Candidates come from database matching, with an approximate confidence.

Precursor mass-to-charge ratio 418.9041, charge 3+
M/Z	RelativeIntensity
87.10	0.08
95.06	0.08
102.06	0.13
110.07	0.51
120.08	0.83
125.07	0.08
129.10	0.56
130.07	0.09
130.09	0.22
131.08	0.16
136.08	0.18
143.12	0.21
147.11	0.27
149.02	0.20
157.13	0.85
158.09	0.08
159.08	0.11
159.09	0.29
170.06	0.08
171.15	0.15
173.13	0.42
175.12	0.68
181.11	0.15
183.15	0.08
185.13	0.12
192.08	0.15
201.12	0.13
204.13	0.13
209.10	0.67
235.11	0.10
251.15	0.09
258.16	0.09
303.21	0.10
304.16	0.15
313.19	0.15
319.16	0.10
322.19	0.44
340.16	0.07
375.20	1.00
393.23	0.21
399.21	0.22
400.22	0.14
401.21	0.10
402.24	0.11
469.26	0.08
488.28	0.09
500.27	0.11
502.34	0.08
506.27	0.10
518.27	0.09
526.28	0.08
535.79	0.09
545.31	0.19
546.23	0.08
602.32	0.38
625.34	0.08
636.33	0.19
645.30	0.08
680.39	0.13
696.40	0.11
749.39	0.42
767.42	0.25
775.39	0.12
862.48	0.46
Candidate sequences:
#1 AIAHLFGGIAER (0.99)
Modifications: none; Chemical formula: C57H91N17O15; Calculated monoisotopic mass: 1253.6881 Da; Precursor mass error: +1.9 ppm; Protein match: Kinesin-like protein KIF21B (KIF21B, O75037); Location: 116-127; Observed mass: 1253.690 Da; Residues the ladder does not order: A1-I2
Interpreted peaks:
  175.12 y(1)
  304.16 y(2)
  375.20 y(3)
  488.28 y(4)
  545.31 y(5)
  602.32 y(6)
  749.39 y(7)
  862.48 y(8)
  500.27 y(9)²⁺
  535.79 y(10)²⁺
  185.13 b(2)
  393.23 b(4)
  767.42 b(8)
  158.09 y(1)-NH3
  157.13 a(2)
  181.11 internal AH-CO
  209.10 internal AH
  251.15 internal HL
  322.19 internal IAH
  469.26 internal AHLF
  102.06 immonium E
  110.07 immonium H
  120.08 immonium F

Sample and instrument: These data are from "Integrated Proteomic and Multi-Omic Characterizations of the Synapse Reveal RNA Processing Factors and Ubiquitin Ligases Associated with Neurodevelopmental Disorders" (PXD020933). Species in the dataset: Homo sapiens and Mus musculus. The study maps the composition of the excitatory synapse by proteomics of postsynaptic density (PSD) preparations from human iPSC-derived induced neurons and third-trimester fetal human cortex. It also maps the interactors of the neurodevelopmental disorder proteins CUL3 and DDX3X by immunoprecipitation from adult mouse cortex, with IgG as control. The sample: strain: hiPSC-derived induced neurons; material: induced neurons; time: 3 weeks; extract: postsynaptic density fraction. Digested with trypsin. Instrument: Q Exactive (fragmentation by HCD).